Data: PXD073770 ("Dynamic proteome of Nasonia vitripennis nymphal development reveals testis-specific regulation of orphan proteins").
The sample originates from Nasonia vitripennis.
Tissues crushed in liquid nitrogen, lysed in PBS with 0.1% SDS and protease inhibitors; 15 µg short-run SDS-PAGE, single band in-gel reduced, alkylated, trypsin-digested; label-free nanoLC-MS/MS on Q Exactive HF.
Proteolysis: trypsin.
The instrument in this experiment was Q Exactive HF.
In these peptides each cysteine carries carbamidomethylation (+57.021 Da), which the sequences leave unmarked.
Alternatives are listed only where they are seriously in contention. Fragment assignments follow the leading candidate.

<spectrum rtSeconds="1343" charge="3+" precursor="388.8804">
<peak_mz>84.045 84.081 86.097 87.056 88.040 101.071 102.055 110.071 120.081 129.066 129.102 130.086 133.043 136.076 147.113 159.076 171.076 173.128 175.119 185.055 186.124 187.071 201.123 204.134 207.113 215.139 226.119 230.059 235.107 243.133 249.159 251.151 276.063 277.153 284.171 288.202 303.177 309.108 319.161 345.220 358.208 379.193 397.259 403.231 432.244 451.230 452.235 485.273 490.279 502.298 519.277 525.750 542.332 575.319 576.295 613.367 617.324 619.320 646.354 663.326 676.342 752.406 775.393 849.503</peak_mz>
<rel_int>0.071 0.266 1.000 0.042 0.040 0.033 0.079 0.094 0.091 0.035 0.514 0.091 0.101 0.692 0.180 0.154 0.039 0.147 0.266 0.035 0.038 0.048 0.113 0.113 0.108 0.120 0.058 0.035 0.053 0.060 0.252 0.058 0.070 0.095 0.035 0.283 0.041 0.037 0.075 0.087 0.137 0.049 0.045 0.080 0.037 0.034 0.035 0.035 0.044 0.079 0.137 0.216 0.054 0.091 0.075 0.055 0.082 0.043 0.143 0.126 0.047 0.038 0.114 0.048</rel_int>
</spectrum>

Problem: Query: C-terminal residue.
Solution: That is lysine (K).

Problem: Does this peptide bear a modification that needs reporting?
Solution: No, nothing to report.

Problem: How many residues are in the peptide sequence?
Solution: Its length is 11 residues.

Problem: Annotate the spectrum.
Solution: 147.113 is y1; 575.319 is y6; 646.354 is y7; 775.393 is y8; 277.153 is b2; 519.277 is b4; 129.102 is y1-18; 130.086 is y1-17; 379.193 is y8-18^2; 249.159 is a2; 84.045 is immonium E-18; 84.081 is immonium K-17; 86.097 is immonium L/I; 88.040 is immonium D; 102.055 is immonium E; 136.076 is immonium Y

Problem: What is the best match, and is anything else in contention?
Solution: IYLEAGGDAKK
How sure: 0.99

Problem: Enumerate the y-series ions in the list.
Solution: y1, y6, y7 and y8.

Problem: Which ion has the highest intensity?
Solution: Identity of m/z 86.097: immonium L/I - the immonium ion of leucine or isoleucine.

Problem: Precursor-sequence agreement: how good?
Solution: The computed m/z is 388.8802; the error is therefore +0.6 ppm.